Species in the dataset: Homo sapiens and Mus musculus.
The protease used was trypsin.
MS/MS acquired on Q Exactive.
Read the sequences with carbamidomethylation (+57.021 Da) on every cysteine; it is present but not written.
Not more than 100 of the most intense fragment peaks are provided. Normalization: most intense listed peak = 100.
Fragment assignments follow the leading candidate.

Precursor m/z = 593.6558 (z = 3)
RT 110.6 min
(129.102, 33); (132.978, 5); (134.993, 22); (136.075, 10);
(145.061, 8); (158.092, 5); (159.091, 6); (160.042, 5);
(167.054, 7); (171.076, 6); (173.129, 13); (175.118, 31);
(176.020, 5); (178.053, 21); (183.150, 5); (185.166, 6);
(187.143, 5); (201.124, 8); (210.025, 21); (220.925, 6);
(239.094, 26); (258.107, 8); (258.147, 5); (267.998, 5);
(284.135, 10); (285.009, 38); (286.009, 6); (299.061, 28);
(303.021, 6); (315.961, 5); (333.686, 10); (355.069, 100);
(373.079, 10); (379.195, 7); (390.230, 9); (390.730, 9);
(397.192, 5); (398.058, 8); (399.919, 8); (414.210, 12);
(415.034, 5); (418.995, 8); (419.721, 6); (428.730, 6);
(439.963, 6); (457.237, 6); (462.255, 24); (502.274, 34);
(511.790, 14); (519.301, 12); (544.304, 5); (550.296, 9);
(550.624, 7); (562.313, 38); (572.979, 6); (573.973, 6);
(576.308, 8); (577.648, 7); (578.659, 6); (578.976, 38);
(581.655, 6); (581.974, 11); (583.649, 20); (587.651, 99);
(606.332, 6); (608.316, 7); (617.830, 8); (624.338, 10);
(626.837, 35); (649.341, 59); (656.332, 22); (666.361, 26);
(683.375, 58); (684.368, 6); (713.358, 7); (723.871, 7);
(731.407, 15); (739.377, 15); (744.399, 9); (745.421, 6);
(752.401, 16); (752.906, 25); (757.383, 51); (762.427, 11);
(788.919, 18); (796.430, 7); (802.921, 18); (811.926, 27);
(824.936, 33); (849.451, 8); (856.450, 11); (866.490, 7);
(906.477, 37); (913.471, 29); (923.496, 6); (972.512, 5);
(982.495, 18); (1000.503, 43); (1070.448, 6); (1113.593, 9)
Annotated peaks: 145.06 int(GS) | 158.09 y1-NH3 | 171.08 b2 | 173.13 int(TV-CO) | 175.12 y1 | 201.12 int(TV) | 258.11 b3 | 333.69 y5++ | 379.20 b7++ | 390.23 y6++ | 414.21 b4 | 419.72 b8-H2O++ | 428.73 b8++ | 457.24 b9++ | 462.26 y8++ | 502.27 y4-NH3 | 511.79 y9++ | 519.30 y4 | 562.31 y10++ | 587.65 prec-H2O+++ | 617.83 y11-H2O++ | 626.84 y11++ | 649.34 y5-NH3 | 656.33 b6 | 666.36 y5 | 683.38 y12++ | 739.38 b7-H2O | 752.40 b14++ | 752.91 y13-NH3++ | 757.38 b7 | 762.43 y6-NH3 | 796.43 y14-NH3++ | 802.92 b15++ | 824.94 y15-NH3++ | 849.45 y7-NH3 | 856.45 b8 | 866.49 y7 | 906.48 y8-NH3 | 913.47 b9 | 923.50 y8 | 972.51 a10 | 982.50 b10-H2O | 1000.50 b10 | 1113.59 b11
Candidate peptides:
1) [+42.0106]-AGSRLETVGSIFSRTR	very high
Modified residues: acetylation on the N-terminus; Theoretical neutral mass: 1777.9435 Da; Mass error: +1.2 ppm; Share of listed intensity explained: 57%; Bonds covered: 13 of 15; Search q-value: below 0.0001; Species: Homo sapiens; Neutral mass: 1777.946 Da